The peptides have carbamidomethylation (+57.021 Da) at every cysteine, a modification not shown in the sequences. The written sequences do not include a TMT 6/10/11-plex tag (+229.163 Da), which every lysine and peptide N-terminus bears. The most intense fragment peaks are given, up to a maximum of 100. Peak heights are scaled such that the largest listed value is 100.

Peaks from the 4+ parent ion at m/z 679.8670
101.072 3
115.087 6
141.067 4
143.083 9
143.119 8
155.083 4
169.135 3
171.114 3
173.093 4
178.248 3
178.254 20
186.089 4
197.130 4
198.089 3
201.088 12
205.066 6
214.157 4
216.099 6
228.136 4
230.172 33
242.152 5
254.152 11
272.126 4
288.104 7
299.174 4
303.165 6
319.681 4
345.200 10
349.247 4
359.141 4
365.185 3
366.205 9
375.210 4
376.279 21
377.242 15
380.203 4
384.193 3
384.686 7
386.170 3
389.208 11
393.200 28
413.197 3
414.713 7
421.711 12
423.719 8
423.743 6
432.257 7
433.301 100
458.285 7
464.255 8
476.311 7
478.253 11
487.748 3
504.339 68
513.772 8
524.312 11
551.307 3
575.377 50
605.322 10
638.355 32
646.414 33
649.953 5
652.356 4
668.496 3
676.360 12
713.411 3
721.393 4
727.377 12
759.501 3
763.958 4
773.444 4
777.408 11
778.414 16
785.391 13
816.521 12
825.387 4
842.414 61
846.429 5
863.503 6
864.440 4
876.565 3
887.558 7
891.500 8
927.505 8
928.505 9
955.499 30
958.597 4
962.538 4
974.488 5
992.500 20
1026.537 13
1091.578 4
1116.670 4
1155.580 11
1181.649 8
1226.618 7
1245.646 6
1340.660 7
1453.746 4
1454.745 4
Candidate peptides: {"FFNM[Oxidation]GIAEANLM[Oxidation]GTAAGLAAAGK": "99%"}
Modified residues: oxidation on M4 and oxidation on M12
Formula: C114[13C]8H196N28[15N]2O35S2
Calculated monoisotopic mass: 2715.4130 Da
Mass error: +9.5 ppm
Matched intensity: 64%
Neutral mass: 2715.439 Da
Matched peaks: AA-CO internal 115.087, AA internal 143.083, GI-CO internal 143.119, TA-H2O internal 155.083, GI internal 171.114, TA internal 173.093, AN internal 186.089, AE internal 201.088, M[Oxidation]G internal 205.066, NL internal 228.136, whole tag 230.172, GIA internal 242.152, AEA internal 272.126, ANL internal 299.174, a1 349.247, y1 376.279, b1 377.242, AEAN internal 386.170, y2 433.301, y3 504.339, b2 524.312, y4 575.377, b3 638.355, y5 646.414, b4-CH4SO 721.393, y6 759.501, b5-CH4SO 778.414, b4 785.391, y7 816.521, b5-NH3 825.387, b5 842.414, y8 887.558, b6-CH4SO 891.500, a6 927.505, a6 isotope 928.505, b6 955.499, y9 958.597, b7-CH4SO 962.538, b7 1026.537, b8-CH4SO 1091.578, y11 1116.670, b8 1155.580, b9 1226.618, b10 1340.660, b11 1453.746, b11 isotope 1454.745

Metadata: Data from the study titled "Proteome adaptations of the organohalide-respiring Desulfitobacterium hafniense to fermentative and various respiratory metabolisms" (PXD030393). Sampled organism(s): Desulfitobacterium hafniense DCB-2. The enzyme used for digestion was trypsin. Instrument used: Orbitrap Fusion Lumos. Fragmentation used: HCD.